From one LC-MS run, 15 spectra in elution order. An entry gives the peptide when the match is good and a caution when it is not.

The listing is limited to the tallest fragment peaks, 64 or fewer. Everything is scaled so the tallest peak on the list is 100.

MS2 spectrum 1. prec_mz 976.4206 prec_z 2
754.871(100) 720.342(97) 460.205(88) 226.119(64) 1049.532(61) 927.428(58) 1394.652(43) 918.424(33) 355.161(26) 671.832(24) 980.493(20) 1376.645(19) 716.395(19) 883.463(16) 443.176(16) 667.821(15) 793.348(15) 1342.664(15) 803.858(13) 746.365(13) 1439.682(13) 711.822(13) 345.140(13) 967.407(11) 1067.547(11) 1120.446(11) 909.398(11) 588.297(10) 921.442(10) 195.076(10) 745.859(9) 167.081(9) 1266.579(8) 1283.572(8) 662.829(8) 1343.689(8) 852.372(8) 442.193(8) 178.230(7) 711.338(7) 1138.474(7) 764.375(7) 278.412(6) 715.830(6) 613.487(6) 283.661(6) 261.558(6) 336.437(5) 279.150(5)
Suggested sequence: ETDPS[+79.9663]PEERDKKPQES [0.90]
Peaks accounted for: 460.205 = y4, 588.297 = y5 +K, 716.395 = y6 +K, 1342.664 = y11, 671.832 = y11++, 803.858 = y13++ +PS[+79.9663], 443.176 = b4, 345.140 = y3-H2O, 442.193 = y4-H2O, 662.829 = y11-H2O++, 754.871 = y13-H3PO4++, 852.372 = y14-H2O++, 1138.474 = b10-H3PO4, 1394.652 = b12-H3PO4, 746.365 = b13-H3PO4++, 927.428 = p-H3PO4++, 967.407 = p-H2O++, 226.119 = internal-PQ, 355.161 = internal-PQE

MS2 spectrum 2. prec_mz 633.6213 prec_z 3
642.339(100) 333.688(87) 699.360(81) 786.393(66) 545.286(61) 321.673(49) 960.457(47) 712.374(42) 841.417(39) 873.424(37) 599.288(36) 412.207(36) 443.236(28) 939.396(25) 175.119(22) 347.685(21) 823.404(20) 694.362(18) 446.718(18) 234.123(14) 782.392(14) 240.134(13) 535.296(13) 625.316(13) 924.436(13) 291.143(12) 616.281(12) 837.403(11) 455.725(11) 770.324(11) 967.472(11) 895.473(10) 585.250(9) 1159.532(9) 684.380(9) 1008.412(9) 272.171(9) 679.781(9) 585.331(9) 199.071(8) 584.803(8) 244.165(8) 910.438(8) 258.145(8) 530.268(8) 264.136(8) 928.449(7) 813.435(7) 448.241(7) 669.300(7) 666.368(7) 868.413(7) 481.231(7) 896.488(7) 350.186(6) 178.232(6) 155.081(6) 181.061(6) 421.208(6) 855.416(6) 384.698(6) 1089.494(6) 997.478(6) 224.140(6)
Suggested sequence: RASQSS[+79.9663]LESSSGPPC[+57.0215]IR [0.90]; alternatively RASQS[+79.9663]SLESSSGPPC[+57.0215]IR [0.05]
The peaks do not settle the modification site.
Peaks accounted for (first sequence): 175.119 = y1 +R, 545.286 = y4 +PC[+57.0215]I, 642.339 = y5 +P, 321.673 = y5++, 699.360 = y6 +G, 350.186 = y6++, 786.393 = y7 +S, 873.424 = y8 +S, 960.457 = y9 +S, 1089.494 = y10 +E, 443.236 = b4, 530.268 = b5 +S, 939.396 = b8 +S[+79.9663]LE, 625.316 = y5-NH3, 384.698 = y7-H2O++, 855.416 = y8-H2O, 599.288 = b6-H3PO4, 712.374 = b7-H3PO4, 841.417 = b8-H3PO4, 421.208 = b8-H3PO4++, 928.449 = b9-H3PO4, 1008.412 = b9-H2O, 1159.532 = b12-H3PO4, 155.081 = internal-GP

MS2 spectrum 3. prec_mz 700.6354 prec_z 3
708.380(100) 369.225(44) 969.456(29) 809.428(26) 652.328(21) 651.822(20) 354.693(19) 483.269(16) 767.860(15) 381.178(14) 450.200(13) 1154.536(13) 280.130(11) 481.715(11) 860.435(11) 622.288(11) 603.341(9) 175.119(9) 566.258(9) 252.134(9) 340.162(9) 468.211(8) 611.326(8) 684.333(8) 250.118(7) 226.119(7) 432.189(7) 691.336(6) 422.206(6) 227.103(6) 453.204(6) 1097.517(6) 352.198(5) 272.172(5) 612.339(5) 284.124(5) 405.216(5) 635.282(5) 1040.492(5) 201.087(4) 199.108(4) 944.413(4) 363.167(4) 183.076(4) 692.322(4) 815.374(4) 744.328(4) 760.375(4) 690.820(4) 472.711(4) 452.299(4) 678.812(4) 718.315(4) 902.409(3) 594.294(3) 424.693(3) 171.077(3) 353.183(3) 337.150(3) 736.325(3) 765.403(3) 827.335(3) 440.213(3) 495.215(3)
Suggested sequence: [+42.0106]-AS[+79.9663]PTSPGPEGGAC[+57.0215]TPQNPPR [0.50]; alternatively [+42.0106]-ASPTS[+79.9663]PGPEGGAC[+57.0215]TPQNPPR [0.35]; alternatively [+42.0106]-ASPT[+79.9663]SPGPEGGAC[+57.0215]TPQNPPR [0.15]
The peaks do not settle the modification site.
Peaks accounted for (first sequence): 175.119 = y1 +R, 272.172 = y2 +P, 369.225 = y3 +P, 483.269 = y4 +N, 611.326 = y5 +Q, 708.380 = y6 +P, 354.693 = y6++, 809.428 = y7 +T, 405.216 = y7++, 969.456 = y8 +C[+57.0215], 1040.492 = y9 +A, 1097.517 = y10 +G, 1154.536 = y11 +G, 690.820 = y13++ +PE, 767.860 = y15++ +PG, 352.198 = y3-NH3, 183.076 = b2-H3PO4, 280.130 = b3-H3PO4, 381.178 = b4-H3PO4, 468.211 = b5-H3PO4, 622.288 = b7-H3PO4, 199.108 = internal-PT, 226.119 = internal-PQ, 227.103 = internal-PE, 252.134 = internal-PGP, 284.124 = internal-GPE, 340.162 = internal-PQN, 440.213 = internal-PTSPG

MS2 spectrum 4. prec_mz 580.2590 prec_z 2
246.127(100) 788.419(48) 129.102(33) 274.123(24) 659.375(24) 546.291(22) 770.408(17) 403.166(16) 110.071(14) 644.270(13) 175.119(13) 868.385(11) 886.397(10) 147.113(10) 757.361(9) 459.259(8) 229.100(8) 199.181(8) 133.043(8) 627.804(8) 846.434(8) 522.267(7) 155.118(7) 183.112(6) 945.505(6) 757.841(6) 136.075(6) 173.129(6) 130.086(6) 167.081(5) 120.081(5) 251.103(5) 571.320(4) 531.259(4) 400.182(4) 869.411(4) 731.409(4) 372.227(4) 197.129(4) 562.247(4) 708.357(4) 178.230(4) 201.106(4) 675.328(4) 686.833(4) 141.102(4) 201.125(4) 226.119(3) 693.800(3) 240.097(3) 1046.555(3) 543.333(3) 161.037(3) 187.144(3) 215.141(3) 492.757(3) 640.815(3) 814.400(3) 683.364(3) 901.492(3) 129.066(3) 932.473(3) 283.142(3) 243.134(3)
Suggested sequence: C[+57.0215]IELSSGS[+79.9663]VK [0.70]; alternatively C[+57.0215]IELSS[+79.9663]GSVK [0.25]
The peaks do not settle the modification site.
Peaks accounted for (first sequence): 147.113 = y1 +K, 644.270 = y6, 757.361 = y7 +L, 886.397 = y8 +E, 274.123 = b2 +C[+57.0215]I, 403.166 = b3 +E, 129.102 = y1-H2O, 130.086 = y1-NH3, 372.227 = y4-H3PO4, 459.259 = y5-H3PO4, 546.291 = y6-H3PO4, 659.375 = y7-H3PO4, 788.419 = y8-H3PO4, 868.385 = y8-H2O, 901.492 = y9-H3PO4, 133.043 = a1, 246.127 = a2, 173.129 = internal-LS-CO, 183.112 = internal-LS-H2O, 201.125 = internal-LS, 215.141 = internal-IE-CO, 243.134 = internal-IE

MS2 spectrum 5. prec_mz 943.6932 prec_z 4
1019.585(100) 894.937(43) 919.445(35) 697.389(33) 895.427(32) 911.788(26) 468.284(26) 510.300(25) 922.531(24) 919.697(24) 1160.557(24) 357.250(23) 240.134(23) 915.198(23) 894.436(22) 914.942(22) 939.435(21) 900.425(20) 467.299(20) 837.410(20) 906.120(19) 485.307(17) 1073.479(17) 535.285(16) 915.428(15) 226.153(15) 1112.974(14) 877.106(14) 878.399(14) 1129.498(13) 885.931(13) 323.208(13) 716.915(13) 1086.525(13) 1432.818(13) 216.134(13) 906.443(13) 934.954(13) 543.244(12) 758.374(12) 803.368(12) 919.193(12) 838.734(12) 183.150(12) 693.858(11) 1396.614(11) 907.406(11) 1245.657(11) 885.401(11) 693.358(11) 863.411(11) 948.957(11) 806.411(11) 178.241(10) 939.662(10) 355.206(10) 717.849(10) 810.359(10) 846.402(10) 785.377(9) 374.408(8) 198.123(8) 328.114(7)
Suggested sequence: ESEKSLENETLNKEEDC[+57.0215]HS[+79.9663]PTSKPPKPDQPLK [0.90]
Peaks accounted for: 357.250 = y3 +PLK, 485.307 = y4 +Q, 697.389 = y6 +PD, 922.531 = y8 +PK, 1019.585 = y9 +P, 510.300 = y9++, 1432.818 = y13, 716.915 = y13++, 948.957 = y16++ +C[+57.0215]HS[+79.9663], 803.368 = b7, 467.299 = y4-H2O, 468.284 = y4-NH3, 1086.525 = y19-H3PO4++, 328.114 = b3-H2O, 543.244 = b5-H2O, 785.377 = b7-H2O, 1129.498 = b10-H2O, 919.193 = p-H3PO4++++, 939.435 = p-NH3++++, 323.208 = internal-KPP, 535.285 = internal-PPKPD, 919.445 = p-H3PO4++++ iso1, 919.697 = p-H3PO4++++ iso2

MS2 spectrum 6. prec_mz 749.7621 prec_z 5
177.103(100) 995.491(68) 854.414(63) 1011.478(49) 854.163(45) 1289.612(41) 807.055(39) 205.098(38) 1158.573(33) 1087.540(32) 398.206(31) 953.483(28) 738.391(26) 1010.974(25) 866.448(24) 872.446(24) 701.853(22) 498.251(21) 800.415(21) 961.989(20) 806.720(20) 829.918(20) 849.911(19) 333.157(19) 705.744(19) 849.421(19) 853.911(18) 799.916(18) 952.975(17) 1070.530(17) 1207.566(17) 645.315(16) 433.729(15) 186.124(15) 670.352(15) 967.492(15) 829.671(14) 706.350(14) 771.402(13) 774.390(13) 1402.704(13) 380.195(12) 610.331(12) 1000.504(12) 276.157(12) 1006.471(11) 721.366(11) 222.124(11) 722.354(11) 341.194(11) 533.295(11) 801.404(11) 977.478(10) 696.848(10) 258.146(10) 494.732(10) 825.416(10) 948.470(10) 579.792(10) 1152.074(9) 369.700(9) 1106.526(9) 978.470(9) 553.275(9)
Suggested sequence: GFQPSRPTAQQEPDGKPASS[+79.9663]PVIMASQTTHKEEK [0.70]; alternatively GFQPSRPTAQQEPDGKPAS[+79.9663]SPVIMASQTTHKEEK [0.15]
The peaks do not settle the modification site.
Peaks accounted for (first sequence): 276.157 = y2 +EK, 533.295 = y4 +KE, 670.352 = y5 +H, 771.402 = y6 +T, 872.446 = y7 +T, 1000.504 = y8 +Q, 1087.540 = y9 +S, 1158.573 = y10 +A, 579.792 = y10++, 1289.612 = y11 +M, 645.315 = y11++, 1402.704 = y12 +I, 701.853 = y12++, 799.916 = y14++ +PV, 1010.974 = y18++, 806.720 = y22+++, 205.098 = b2 +GF, 333.157 = b3 +Q, 1070.530 = b10, 258.146 = y2-H2O, 961.989 = y18-H3PO4++, 854.414 = b8-NH3, 853.911 = b16-H2O++, 177.103 = a2, 186.124 = internal-GK, 341.194 = internal-PSR, 398.206 = internal-PTAQ, 610.331 = internal-PSRPTA, 800.415 = y14++ iso1, 807.055 = y22+++ iso1, 1011.478 = y18++ iso1

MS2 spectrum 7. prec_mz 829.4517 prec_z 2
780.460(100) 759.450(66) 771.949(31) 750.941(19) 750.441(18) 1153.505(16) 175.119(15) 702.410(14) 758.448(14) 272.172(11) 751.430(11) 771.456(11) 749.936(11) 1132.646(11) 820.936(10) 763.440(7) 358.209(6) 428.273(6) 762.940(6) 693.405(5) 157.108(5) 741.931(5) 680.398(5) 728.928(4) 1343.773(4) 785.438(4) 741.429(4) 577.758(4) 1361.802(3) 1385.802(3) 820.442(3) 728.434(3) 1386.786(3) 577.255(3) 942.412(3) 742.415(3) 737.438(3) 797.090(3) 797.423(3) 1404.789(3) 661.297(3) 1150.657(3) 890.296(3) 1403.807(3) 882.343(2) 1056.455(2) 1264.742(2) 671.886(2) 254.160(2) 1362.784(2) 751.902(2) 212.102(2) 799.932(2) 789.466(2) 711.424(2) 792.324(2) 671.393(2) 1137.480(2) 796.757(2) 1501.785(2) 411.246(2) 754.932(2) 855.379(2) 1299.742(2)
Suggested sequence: RPPVVVNLSTS[+79.9663]PRR [0.70]; alternatively RPPVVVNLS[+79.9663]TSPRR [0.15]; alternatively RPPVVVNLST[+79.9663]SPRR [0.05]
The peaks do not settle the modification site.
Peaks accounted for (first sequence): 175.119 = y1 +R, 428.273 = y3 +PR, 1501.785 = y13, 254.160 = b2 +RP, 157.108 = y1-H2O, 411.246 = y3-NH3, 577.255 = y4-H2O, 1403.807 = y13-H3PO4, 702.410 = y13-H3PO4++, 1132.646 = b11-H3PO4, 1385.802 = b13-H3PO4, 693.405 = b13-H3PO4++, 780.460 = p-H3PO4++, 820.442 = p-H2O++, 820.936 = p-NH3++

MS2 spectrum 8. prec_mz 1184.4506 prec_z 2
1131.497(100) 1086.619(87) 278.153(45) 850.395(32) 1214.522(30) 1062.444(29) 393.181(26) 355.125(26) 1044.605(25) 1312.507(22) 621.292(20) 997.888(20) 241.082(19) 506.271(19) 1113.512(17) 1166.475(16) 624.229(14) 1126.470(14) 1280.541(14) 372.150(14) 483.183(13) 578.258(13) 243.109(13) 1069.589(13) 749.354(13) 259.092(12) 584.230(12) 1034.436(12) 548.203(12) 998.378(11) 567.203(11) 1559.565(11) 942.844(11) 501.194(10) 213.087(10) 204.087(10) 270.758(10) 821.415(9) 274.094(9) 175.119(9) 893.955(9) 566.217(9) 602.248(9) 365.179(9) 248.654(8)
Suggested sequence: EENQTGPTTT[+79.9663]PS[+79.9663]DTQDLDMK [0.90]
Peaks accounted for: 278.153 = y2 +MK, 393.181 = y3 +D, 506.271 = y4 +L, 621.292 = y5 +D, 749.354 = y6 +Q, 850.395 = y7 +T, 998.378 = y17++, 259.092 = b2 +EE, 501.194 = b4 +NQ, 602.248 = b5 +T, 1034.436 = y9-H3PO4, 1131.497 = y10-H3PO4, 1312.507 = y11-H3PO4, 241.082 = b2-H2O, 355.125 = b3-H2O, 483.183 = b4-H2O, 584.230 = b5-H2O, 243.109 = internal-NQ, 372.150 = internal-ENQ

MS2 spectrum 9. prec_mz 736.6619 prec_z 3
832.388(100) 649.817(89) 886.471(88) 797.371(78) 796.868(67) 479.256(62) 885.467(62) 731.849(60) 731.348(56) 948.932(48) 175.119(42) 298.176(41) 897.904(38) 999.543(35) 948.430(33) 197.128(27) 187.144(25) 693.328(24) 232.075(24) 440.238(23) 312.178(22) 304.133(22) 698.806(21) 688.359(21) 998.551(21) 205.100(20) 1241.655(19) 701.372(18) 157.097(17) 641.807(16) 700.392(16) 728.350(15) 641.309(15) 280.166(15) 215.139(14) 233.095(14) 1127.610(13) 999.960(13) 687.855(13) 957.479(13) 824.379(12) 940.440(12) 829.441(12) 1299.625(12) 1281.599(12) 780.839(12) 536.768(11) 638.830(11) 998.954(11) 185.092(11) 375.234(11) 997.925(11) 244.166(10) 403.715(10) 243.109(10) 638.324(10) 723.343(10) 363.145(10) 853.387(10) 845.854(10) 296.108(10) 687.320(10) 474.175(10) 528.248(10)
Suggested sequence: LTTMAMYPEDHYRGS[+79.9663]LSR [0.90]; alternatively LTTMAMYPEDHYRGSLS[+79.9663]R [0.10]
The peaks do not settle the modification site.
Peaks accounted for (first sequence): 175.119 = y1 +R, 375.234 = y3 +LS, 528.248 = y8++, 698.806 = y11++ +PED, 845.854 = y13++ +MY, 215.139 = b2 +LT, 479.256 = y8-H3PO4++, 536.768 = y9-H3PO4++, 649.817 = y11-H3PO4++, 731.348 = y12-H3PO4++, 796.868 = y13-H3PO4++, 832.388 = y14-H3PO4++, 897.904 = y15-H3PO4++, 948.430 = y16-H3PO4++, 998.954 = y17-H3PO4++, 197.128 = b2-H2O, 298.176 = b3-H2O, 187.144 = a2, 205.100 = internal-TM-CO, 233.095 = internal-TM, 304.133 = internal-TMA, 731.849 = y12-H3PO4++ iso1, 797.371 = y13-H3PO4++ iso1, 948.932 = y16-H3PO4++ iso1
Probably mixed in: AC[+57.0215]NQLGQFLQHR (2+), giving 232.075 = b2, 312.178 = y2, 440.238 = y3, 474.175 = b4, 700.392 = y5, 885.467 = y7, 998.551 = y8

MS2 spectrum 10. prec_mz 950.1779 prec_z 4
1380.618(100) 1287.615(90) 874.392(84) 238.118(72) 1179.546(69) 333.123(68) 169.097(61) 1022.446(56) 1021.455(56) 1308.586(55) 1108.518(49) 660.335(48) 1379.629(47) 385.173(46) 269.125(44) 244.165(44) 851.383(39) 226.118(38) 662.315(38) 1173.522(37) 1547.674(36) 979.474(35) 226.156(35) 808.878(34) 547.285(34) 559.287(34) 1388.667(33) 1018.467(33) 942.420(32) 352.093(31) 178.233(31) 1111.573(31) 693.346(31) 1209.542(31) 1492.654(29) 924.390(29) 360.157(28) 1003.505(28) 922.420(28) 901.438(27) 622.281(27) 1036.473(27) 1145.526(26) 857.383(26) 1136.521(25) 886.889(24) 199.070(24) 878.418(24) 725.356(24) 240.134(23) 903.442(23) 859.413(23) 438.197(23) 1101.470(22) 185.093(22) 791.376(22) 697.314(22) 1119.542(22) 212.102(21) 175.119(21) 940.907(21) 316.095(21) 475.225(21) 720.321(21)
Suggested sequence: SAT[+79.9663]PATDGSATPATDGSVTPATDGSITPATDGSVTPATDR [0.20]; alternatively SATPATDGSAT[+79.9663]PATDGSVTPATDGSITPATDGSVTPATDR [0.15]; alternatively S[+79.9663]ATPATDGSATPATDGSVTPATDGSITPATDGSVTPATDR [0.10]; alternatively SATPATDGS[+79.9663]ATPATDGSVTPATDGSITPATDGSVTPATDR [0.10]; alternatively anything else [0.45]
The peaks do not settle the modification site.
Peaks accounted for (first sequence): 175.119 = y1 +R, 559.287 = y5, 660.335 = y6 +T, 903.442 = y9 +GSV, 1018.467 = y10 +D, 1119.542 = y11 +T, 1287.615 = y13 +PA, 1388.667 = y14 +T, 1379.629 = y29++, 1173.522 = y12-NH3, 922.420 = y19-H2O++, 942.420 = b11-H3PO4

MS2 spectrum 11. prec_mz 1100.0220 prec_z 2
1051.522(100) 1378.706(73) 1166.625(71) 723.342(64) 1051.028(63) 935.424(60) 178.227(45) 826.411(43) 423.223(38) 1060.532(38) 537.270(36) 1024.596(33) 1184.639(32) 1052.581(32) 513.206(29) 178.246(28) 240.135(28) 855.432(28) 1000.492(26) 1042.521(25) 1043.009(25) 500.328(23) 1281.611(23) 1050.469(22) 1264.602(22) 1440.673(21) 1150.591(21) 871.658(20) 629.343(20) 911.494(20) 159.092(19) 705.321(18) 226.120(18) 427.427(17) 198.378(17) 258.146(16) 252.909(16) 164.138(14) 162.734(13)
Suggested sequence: TKENRQS[+79.9663]IINPDWNFEK [0.85]; alternatively T[+79.9663]KENRQSIINPDWNFEK [0.15]
The peaks do not settle the modification site.
Peaks accounted for (first sequence): 423.223 = y3 +FEK, 537.270 = y4 +N, 723.342 = y5 +W, 935.424 = y7 +PD, 629.343 = b5, 1264.602 = b10, 258.146 = y2-H2O, 1000.492 = y16-H3PO4++, 826.411 = b7-H3PO4, 1052.581 = b9-H3PO4, 1166.625 = b10-H3PO4, 1378.706 = b12-H3PO4, 1051.028 = p-H3PO4++, 513.206 = internal-NPDW, 159.092 = immonium W, 1051.522 = p-H3PO4++ iso1

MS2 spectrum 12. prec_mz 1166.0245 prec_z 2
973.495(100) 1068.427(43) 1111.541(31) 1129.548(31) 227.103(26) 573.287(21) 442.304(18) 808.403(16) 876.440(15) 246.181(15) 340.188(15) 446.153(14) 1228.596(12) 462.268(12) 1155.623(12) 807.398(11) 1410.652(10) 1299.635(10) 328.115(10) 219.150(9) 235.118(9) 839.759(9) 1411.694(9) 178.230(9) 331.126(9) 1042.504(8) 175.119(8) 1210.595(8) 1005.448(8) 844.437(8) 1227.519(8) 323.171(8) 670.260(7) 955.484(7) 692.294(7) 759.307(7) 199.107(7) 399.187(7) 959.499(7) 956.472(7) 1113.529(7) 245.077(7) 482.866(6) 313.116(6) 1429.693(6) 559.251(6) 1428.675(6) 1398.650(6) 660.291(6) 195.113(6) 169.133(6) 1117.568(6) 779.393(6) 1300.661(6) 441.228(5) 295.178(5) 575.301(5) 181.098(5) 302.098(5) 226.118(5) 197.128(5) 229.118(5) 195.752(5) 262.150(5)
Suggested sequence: VFSGGEDLEAVSS[+79.9663]PPTSESLSR [0.95]
Peaks accounted for: 175.119 = y1 +R, 262.150 = y2 +S, 462.268 = y4 +SL, 779.393 = y7 +TSE, 876.440 = y8 +P, 973.495 = y9 +P, 1227.519 = y11 +SS[+79.9663], 692.294 = b7, 1005.448 = b10 +LEA, 955.484 = y9-H2O, 956.472 = y9-NH3, 1042.504 = y10-H3PO4, 1129.548 = y11-H3PO4, 1228.596 = y12-H3PO4, 1299.635 = y13-H3PO4, 1428.675 = y14-H3PO4, 559.251 = b6-H2O, 219.150 = a2, 302.098 = internal-GED, 331.126 = internal-SGGE

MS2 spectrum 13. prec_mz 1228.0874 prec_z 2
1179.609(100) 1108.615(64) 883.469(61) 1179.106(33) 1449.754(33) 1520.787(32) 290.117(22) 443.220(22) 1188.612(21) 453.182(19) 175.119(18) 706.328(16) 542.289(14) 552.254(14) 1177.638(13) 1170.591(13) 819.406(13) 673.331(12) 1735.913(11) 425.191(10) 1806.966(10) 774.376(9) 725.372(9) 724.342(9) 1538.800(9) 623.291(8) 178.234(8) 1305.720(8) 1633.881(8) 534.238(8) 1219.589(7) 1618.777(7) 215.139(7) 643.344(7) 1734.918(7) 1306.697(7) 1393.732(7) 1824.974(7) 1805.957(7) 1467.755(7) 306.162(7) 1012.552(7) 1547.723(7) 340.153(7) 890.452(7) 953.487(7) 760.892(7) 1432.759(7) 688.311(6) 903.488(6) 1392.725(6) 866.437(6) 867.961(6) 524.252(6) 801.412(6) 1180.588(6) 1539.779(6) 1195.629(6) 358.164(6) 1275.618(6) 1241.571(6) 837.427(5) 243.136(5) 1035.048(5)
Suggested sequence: TGMYVATLAGSQS[+79.9663]PKPLMVHMR [0.99]
Peaks accounted for: 175.119 = y1 +R, 306.162 = y2 +M, 443.220 = y3 +H, 542.289 = y4 +V, 673.331 = y5 +M, 883.469 = y7 +PL, 1108.615 = y9 +PK, 1275.618 = y10 +S[+79.9663], 1547.723 = y13 +GSQ, 774.376 = y13++, 1618.777 = y14 +A, 866.437 = y15++ +L, 290.117 = b3 +TGM, 453.182 = b4 +Y, 552.254 = b5 +V, 623.291 = b6 +A, 724.342 = b7 +T, 837.427 = b8 +L, 1180.588 = b12, 1177.638 = y10-H3PO4, 1305.720 = y11-H3PO4, 1392.725 = y12-H3PO4, 1449.754 = y13-H3PO4, 725.372 = y13-H3PO4++, 1520.787 = y14-H3PO4, 760.892 = y14-H3PO4++, 1633.881 = y15-H3PO4, 1734.918 = y16-H3PO4, 867.961 = y16-H3PO4++, 1805.957 = y17-H3PO4, 903.488 = y17-H3PO4++, 534.238 = b5-H2O, 706.328 = b7-H2O, 819.406 = b8-H2O, 890.452 = b9-H2O, 425.191 = a4, 1179.106 = p-H3PO4++, 1219.589 = p-NH3++, 215.139 = internal-TL, 1393.732 = y12-H3PO4 iso1, 1735.913 = y16-H3PO4 iso1, 1806.966 = y17-H3PO4 iso1

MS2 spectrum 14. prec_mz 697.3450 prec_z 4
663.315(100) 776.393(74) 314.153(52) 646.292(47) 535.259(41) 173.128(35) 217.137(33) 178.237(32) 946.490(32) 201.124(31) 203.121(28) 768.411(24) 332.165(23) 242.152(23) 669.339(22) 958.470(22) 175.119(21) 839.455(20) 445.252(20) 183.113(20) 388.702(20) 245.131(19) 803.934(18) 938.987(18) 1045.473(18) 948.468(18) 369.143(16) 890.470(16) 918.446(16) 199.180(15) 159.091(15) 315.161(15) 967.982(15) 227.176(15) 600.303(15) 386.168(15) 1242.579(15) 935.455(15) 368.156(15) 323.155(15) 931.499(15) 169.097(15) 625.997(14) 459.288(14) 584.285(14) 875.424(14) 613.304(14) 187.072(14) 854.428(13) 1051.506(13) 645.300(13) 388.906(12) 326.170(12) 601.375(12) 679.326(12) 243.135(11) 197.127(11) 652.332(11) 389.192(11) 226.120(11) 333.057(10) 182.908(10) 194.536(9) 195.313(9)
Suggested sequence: VTMILQS[+79.9663]PSFREELEGLIQEQMK [0.70]; alternatively VTMILQSPS[+79.9663]FREELEGLIQEQMK [0.20]
The peaks do not settle the modification site.
Peaks accounted for (first sequence): 535.259 = y4, 663.315 = y5 +Q, 776.393 = y6 +I, 388.702 = y6++, 946.490 = y8 +GL, 201.124 = b2 +VT, 332.165 = b3 +M, 445.252 = b4 +I, 389.192 = y3-NH3, 645.300 = y5-H2O, 646.292 = y5-NH3, 323.155 = y5-H2O++, 958.470 = y16-H2O++, 183.113 = b2-H2O, 314.153 = b3-H2O, 173.128 = a2, 187.072 = internal-EG, 199.180 = internal-IL-CO, 217.137 = internal-MI-CO, 227.176 = internal-IL, 242.152 = internal-LQ, 243.135 = internal-EL, 245.131 = internal-MI, 368.156 = internal-QEQ-H2O, 386.168 = internal-QEQ

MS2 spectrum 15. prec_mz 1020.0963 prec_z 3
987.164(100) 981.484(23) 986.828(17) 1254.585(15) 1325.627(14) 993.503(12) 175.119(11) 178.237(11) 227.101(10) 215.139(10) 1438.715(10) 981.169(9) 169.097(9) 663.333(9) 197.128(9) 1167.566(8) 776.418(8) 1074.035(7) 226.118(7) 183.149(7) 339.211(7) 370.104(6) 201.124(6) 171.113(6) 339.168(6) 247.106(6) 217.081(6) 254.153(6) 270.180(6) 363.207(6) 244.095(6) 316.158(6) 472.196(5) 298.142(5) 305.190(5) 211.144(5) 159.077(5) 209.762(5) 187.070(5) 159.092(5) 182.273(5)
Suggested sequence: ASGDGES[+79.9663]LDEDSEFTLASDFEIGHFFR [0.45]; alternatively ASGDGESLDEDS[+79.9663]EFTLASDFEIGHFFR [0.30]; alternatively ASGDGESLDEDSEFT[+79.9663]LASDFEIGHFFR [0.10]; alternatively AS[+79.9663]GDGESLDEDSEFTLASDFEIGHFFR [0.05]
The peaks do not settle the modification site.
Peaks accounted for (first sequence): 175.119 = y1 +R, 663.333 = y5, 776.418 = y6 +I, 1167.566 = y9 +DFE, 1254.585 = y10 +S, 1325.627 = y11 +A, 1438.715 = y12 +L, 159.077 = b2 +AS

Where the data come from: Species: Mus musculus. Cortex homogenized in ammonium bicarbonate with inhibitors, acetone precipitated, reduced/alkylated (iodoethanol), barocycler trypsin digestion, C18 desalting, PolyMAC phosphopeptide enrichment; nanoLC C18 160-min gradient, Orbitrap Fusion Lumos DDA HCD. Sample conditions: strain: C57; material: sensorimotor cortex homogenate; treatment: monomeric alpha-synuclein (control); time: 3 months post-injection; extract: phosphopeptide enrichment (PolyMAC). Cleavage enzyme: trypsin. The measurements used Orbitrap Fusion Lumos as the mass spectrometer and HCD for fragmentation.